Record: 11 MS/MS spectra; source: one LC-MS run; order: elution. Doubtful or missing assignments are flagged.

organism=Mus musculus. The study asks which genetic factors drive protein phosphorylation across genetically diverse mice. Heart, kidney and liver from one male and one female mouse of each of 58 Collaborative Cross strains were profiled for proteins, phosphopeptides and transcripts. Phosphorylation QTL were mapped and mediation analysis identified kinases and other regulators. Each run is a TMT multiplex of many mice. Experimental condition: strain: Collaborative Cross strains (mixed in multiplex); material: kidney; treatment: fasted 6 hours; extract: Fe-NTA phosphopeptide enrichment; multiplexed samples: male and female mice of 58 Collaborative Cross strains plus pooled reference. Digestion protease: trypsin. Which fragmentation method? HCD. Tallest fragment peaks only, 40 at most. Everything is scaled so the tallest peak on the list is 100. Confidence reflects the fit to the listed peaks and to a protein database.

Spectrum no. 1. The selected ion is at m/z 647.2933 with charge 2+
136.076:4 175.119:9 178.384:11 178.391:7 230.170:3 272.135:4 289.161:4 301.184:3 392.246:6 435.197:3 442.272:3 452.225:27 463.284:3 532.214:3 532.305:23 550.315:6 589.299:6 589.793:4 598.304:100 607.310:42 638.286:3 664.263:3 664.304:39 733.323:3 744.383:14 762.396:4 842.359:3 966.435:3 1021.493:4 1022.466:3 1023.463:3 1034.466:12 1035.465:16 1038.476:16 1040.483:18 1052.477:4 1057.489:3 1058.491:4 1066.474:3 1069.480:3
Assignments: 598.30: precursor-H3PO4²⁺ | 664.30: y5 | 452.23: y3 | 532.31: b3-H3PO4 | 744.38: b5-H3PO4 | 175.12: y1 | 392.25: b1 | 289.16: y2 | 272.14: y2-NH3 | 1021.49: b7-H3PO4 | 136.08: immonium Y | 463.28: b2 | 435.20: y3-NH3 | 638.29: precursor-H2O²⁺ | 842.36: b5 | 733.32: y6-H3PO4
Suggested sequence: (+304.21)-SAS(+79.97)PDYNR
How sure: very high, 99%
Not ruled out: none

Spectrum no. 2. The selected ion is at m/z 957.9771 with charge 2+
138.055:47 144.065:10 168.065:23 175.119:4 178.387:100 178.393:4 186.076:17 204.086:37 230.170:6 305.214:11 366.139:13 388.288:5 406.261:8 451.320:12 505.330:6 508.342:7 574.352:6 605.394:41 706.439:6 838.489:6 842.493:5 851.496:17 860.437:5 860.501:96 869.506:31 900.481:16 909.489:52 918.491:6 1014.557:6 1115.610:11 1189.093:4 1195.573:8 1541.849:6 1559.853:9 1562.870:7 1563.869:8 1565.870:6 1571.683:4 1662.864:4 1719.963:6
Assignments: 605.39: y3 | 451.32: y1 | 305.21: tag ion | 406.26: b1 | 508.34: y2 | 574.35: b3-H3PO4 | 706.44: y4 | 505.33: b2
Suggested sequence: (+304.21)-TVS(+79.97)QES(+79.97)LTPGK(+304.21)
How sure: low, 45%
Not ruled out: (+304.21)-TVS(+79.97)QESLT(+79.97)PGK(+304.21) [low, 40%]; (+304.21)-TVSQES(+79.97)LT(+79.97)PGK(+304.21) [very low, 5%]
The doubt is over which residue is modified.

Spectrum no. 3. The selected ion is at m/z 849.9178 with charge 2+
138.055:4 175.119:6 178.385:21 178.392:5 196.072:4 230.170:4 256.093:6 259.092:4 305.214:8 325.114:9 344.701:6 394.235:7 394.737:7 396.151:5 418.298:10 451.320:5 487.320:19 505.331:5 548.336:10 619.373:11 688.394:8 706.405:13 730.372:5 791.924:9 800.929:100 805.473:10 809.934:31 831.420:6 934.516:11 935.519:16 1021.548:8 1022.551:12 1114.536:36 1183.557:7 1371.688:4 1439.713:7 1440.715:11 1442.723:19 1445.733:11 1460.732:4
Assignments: 800.93: precursor-H3PO4²⁺ | 1114.54: y10 | 487.32: b2-H3PO4 | 418.30: b1 | 305.21: tag ion | 1183.56: y11-H3PO4 | 831.42: y7 | 175.12: y1 | 730.37: y6
Suggested sequence: (+304.21)-LS(+79.97)PGETPEESLR
How sure: high, 90%
Not ruled out: none

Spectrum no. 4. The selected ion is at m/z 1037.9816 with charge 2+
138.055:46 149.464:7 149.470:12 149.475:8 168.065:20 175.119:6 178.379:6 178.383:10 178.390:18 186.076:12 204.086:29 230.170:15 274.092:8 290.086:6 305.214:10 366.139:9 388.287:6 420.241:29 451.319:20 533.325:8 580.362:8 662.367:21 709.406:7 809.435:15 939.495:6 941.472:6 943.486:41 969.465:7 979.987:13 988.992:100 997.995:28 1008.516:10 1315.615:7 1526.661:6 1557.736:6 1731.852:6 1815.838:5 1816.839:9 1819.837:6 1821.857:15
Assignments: 988.99: precursor-H3PO4²⁺ | 420.24: b1 | 662.37: b3 | 451.32: y1 | 809.44: b4 | 305.21: tag ion | 1008.52: y6-H3PO4 | 533.33: b2 | 580.36: y2 | 709.41: y3 | 1315.62: y8-H3PO4 | 969.47: b5 | 1526.66: b10-H3PO4 | 939.50: y5 | 1557.74: y10-H3PO4 | 941.47: a5
Suggested sequence: (+304.21)-DLEFC(+57.02)S(+79.97)TEEEK(+304.21)
How sure: high, 95%
Not ruled out: none

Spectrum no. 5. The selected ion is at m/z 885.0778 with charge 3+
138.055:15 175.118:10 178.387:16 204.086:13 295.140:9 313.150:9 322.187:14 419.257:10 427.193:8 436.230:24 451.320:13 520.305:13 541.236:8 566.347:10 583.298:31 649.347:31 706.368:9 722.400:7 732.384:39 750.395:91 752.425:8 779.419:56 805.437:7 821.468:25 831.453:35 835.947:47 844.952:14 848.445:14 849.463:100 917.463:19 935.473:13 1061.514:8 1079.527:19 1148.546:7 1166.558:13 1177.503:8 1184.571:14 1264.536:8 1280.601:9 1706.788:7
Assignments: 849.46: b5 | 750.40: b4 | 779.42: y6 | 732.38: b4-H2O | 831.45: b5-H2O | 649.35: b3 | 583.30: y4 | 821.47: a5 | 436.23: y3 | 1079.53: y10-H3PO4 | 322.19: y2 | 848.45: y7-H3PO4 | 935.47: y8-H3PO4 | 1166.56: y11-H3PO4 | 520.31: b2 | 419.26: b1 | 175.12: y1 | 295.14: internal PSQ-H2O | 313.15: internal PSQ | 1280.60: y12-H3PO4 | 541.24: internal PSQNN | 427.19: internal PSQN | 1177.50: y10 | 1264.54: y11 | 1706.79: y16-H3PO4 | 722.40: a4
Suggested sequence: (+304.21)-NTETVPSQNNSGSSS(+79.97)PVFNFR
How sure: high, 95%
Not ruled out: none

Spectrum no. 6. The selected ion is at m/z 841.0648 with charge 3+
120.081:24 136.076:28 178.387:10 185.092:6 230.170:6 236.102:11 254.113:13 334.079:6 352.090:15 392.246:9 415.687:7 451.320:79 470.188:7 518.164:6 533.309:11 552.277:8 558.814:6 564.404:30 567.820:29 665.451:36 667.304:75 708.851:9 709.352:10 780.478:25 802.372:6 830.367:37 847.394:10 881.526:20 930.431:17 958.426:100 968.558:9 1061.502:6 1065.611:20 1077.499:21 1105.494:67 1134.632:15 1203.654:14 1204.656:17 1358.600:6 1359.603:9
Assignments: 958.43: b5 | 451.32: y1 | 667.30: b3 | 1105.49: b6 | 830.37: b4 | 665.45: y3 | 564.40: y2 | 567.82: y8-H3PO4²⁺ | 136.08: immonium Y | 780.48: y4 | 120.08: immonium F | 1077.50: a6 | 881.53: y5 | 1065.61: y7 | 930.43: a5 | 352.09: internal PSS(+79.97) | 1134.63: y8-H3PO4 | 533.31: y7²⁺ | 709.35: y10²⁺+i | 968.56: y6 | 1359.60: b9-H3PO4+i | 392.25: b1 | 708.85: y10²⁺ | 552.28: b2 | 802.37: a4 | 185.09: internal PS | 1358.60: b9-H3PO4 | 334.08: internal PSS(+79.97)-H2O
Suggested sequence: (+304.21)-SC(+57.02)DYQFPSS(+79.97)PSTDTLK(+304.21)
How sure: high, 90%
Not ruled out: (+304.21)-SC(+57.02)DYQFPS(+79.97)SPSTDTLK(+304.21) [very low, 5%]
The doubt is over which residue is modified.

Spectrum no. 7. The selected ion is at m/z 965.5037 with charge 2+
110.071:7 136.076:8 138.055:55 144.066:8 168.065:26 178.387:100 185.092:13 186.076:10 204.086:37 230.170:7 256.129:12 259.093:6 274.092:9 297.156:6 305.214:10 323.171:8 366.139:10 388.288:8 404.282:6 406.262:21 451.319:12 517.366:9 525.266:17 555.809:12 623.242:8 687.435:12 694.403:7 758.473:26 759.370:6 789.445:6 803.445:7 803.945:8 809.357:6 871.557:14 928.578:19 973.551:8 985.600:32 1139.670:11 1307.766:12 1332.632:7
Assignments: 985.60: b8 | 758.47: b5 | 406.26: b1 | 928.58: b7 | 525.27: y6-H3PO4 | 871.56: b6 | 185.09: y2-H3PO4 | 687.44: b4 | 256.13: y3-H3PO4 | 1307.77: b12 | 1139.67: b10 | 305.21: tag ion | 623.24: y6 | 323.17: internal PGPA
Suggested sequence: (+304.21)-TPLAALGGPGPAPTAAS(+79.97)P
How sure: very high, 98%
Not ruled out: none

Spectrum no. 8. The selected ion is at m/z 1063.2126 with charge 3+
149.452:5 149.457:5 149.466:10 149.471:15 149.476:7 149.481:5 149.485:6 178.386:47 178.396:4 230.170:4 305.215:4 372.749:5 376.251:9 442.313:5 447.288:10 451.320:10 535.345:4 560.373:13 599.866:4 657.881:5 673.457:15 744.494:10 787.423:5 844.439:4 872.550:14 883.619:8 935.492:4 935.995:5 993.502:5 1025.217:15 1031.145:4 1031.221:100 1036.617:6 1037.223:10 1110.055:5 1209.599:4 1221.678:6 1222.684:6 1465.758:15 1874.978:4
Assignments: 673.46: b4 | 872.55: b6 | 560.37: b3 | 451.32: y1 | 744.49: b5 | 447.29: b2 | 376.25: b1 | 883.62: y2 | 1222.68: b9+i | 1221.68: b9 | 442.31: y2²⁺ | 599.87: y5²⁺ | 305.22: tag ion | 535.35: y4²⁺
Suggested sequence: (+304.21)-AALLAQYADVT(+79.97)DEEDEADK(+304.21)K(+304.21)
How sure: high, 95%
Not ruled out: none

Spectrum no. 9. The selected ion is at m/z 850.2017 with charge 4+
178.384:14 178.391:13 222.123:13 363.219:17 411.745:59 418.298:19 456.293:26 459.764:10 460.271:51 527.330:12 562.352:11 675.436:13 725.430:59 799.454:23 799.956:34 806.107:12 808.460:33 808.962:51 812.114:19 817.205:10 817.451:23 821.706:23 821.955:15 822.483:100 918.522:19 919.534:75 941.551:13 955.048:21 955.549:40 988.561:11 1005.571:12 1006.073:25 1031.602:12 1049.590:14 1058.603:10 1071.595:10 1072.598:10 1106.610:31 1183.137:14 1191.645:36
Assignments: 822.48: y8 | 919.53: y9 | 411.75: y8²⁺ | 725.43: y7 | 808.96: b12²⁺+i | 460.27: y9²⁺ | 955.55: b15²⁺+i | 1191.65: y23-H3PO4²⁺ | 799.96: b12-H2O²⁺+i | 808.46: b12²⁺ | 456.29: y4 | 1006.07: b16²⁺+i | 799.45: b12-H2O²⁺ | 955.05: b15²⁺ | 918.52: b6 | 418.30: b1 | 363.22: y7²⁺ | 675.44: b4 | 1031.60: b7 | 1005.57: b16²⁺ | 527.33: y5 | 988.56: y10-H3PO4 | 562.35: b3
Suggested sequence: (+304.21)-LSGINEIPRPFSPPVTSNTS(+79.97)PPPTAPLAR
How sure: high, 90%
Not ruled out: none

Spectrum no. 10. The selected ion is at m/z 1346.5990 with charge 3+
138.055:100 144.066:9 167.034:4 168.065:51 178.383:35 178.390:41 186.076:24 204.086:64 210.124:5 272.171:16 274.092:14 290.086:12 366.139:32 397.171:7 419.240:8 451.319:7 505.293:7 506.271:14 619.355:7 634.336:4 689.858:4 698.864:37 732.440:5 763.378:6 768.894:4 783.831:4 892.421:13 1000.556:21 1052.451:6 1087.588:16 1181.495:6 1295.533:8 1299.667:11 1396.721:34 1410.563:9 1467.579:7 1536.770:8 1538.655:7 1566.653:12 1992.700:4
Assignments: 698.86: y13²⁺ | 1396.72: y13 | 1000.56: y9 | 1087.59: y10 | 272.17: y2 | 506.27: y4 | 892.42: b5 | 1566.65: b11 | 1299.67: y12 | 1410.56: b9 | 1295.53: b8 | 419.24: y3 | 1536.77: y15-H3PO4 | 1538.66: a11 | 505.29: b2 | 397.17: internal PPDS | 619.36: y5 | 1467.58: b10 | 1052.45: b6 | 763.38: b4 | 1181.50: b7 | 732.44: y6 | 210.12: y3²⁺ | 768.89: y15-H3PO4²⁺ | 634.34: b3 | 689.86: y13-H2O²⁺
Suggested sequence: (+304.21)-AEEEEC(+57.02)ENDGVGGSLLC(+57.02)SYGT(+79.97)PPDSPGNLLSFPR
How sure: moderate, 80%
Not ruled out: (+304.21)-AEEEEC(+57.02)ENDGVGGS(+79.97)LLC(+57.02)SYGTPPDSPGNLLSFPR [very low, 10%]; (+304.21)-AEEEEC(+57.02)ENDGVGGSLLC(+57.02)S(+79.97)YGTPPDSPGNLLSFPR [very low, 5%]
The doubt is over which residue is modified.

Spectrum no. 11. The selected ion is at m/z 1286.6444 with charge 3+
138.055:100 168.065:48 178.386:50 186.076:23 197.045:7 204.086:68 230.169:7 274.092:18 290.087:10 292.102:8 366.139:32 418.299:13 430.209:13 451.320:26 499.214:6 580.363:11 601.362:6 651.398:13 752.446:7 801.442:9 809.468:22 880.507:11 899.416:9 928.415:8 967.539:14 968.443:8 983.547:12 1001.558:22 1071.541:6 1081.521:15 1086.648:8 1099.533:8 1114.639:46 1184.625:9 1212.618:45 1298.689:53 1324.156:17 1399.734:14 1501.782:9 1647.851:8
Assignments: 1298.69: y10 | 1212.62: b9 | 451.32: y1 | 1001.56: b8-H3PO4 | 809.47: y5 | 1081.52: b8-H2O | 967.54: y7 | 1399.73: y11 | 418.30: b1 | 430.21: internal PGFQ | 651.40: y3 | 580.36: y2 | 880.51: y6 | 801.44: b6-H3PO4 | 1184.63: a9 | 899.42: b6 | 1647.85: y13 | 968.44: b7-H2O | 1099.53: b8 | 752.45: y4 | 499.21: internal PTQGD | 601.36: b4-H3PO4 | 1071.54: a8
Suggested sequence: (+304.21)-LGGS(+79.97)AESLIPGFQPTQGDAFTTPSFSAGTAEK(+304.21)
How sure: very high, 99%
Not ruled out: none